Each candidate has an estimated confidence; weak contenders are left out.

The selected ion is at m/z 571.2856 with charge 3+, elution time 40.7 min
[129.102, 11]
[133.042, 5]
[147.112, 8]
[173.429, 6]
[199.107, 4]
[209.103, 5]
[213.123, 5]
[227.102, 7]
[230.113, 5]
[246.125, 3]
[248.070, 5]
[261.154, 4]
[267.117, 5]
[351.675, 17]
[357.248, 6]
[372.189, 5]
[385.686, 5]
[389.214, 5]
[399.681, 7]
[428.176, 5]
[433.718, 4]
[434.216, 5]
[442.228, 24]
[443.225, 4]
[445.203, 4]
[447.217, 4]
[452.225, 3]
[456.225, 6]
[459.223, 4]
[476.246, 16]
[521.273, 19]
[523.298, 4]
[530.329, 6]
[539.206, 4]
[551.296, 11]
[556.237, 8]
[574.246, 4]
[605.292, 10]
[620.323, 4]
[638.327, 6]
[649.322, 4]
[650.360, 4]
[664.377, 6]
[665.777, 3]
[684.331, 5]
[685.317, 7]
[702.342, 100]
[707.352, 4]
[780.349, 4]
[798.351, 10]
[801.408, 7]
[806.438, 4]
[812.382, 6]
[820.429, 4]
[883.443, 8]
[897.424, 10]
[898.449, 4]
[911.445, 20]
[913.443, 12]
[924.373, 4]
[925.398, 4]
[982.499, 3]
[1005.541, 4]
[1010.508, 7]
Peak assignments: {"147.112": "y1 +K", "389.214": "y3 +NQ", "476.246": "y4 +S", "605.292": "y5 +E", "702.342": "y6 +P", "351.675": "y6^2", "801.408": "y7 +V", "452.225": "b3 +(+57.02)-HKE", "551.296": "b4 +V", "638.327": "b5 +S", "798.351": "b6 +C(+57.02)", "399.681": "b6^2", "911.445": "b7 +L", "456.225": "b7^2", "1010.508": "b8 +V", "129.102": "y1-H2O", "372.189": "y3-NH3", "459.223": "y4-NH3", "230.113": "y4-NH3^2", "684.331": "y6-H2O", "685.317": "y6-NH3", "434.216": "b3-H2O", "780.349": "b6-H2O", "447.217": "b7-H2O^2", "523.298": "a4", "883.443": "a7", "199.107": "int. PE-CO", "227.102": "int. PE", "248.070": "int. SC(+57.02)", "428.176": "int. PESN", "556.237": "int. PESNQ", "133.042": "C(cam) immonium"}
Assignment: (+57.02)-HKEVSC(+57.02)LVPESNQK
Est. probability: 75%
Other candidates: another sequence or form - 25%
Precursor neutral mass: 1710.835 Da

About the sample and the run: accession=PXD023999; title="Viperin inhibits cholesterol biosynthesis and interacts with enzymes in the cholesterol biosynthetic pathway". Sample from Homo sapiens. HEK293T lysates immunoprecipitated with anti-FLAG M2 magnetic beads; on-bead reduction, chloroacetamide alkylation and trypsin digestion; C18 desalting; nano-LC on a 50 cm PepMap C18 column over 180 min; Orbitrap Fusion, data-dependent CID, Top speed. Conditions of this sample: strain: HEK293T; material: cells; genotype: 3x-FLAG-viperin overexpression; treatment: anti-FLAG pull-down; extract: anti-FLAG immunoprecipitation. Proteins were proteolysed with trypsin. The instrument was Orbitrap Fusion, and the fragmentation method was HCD.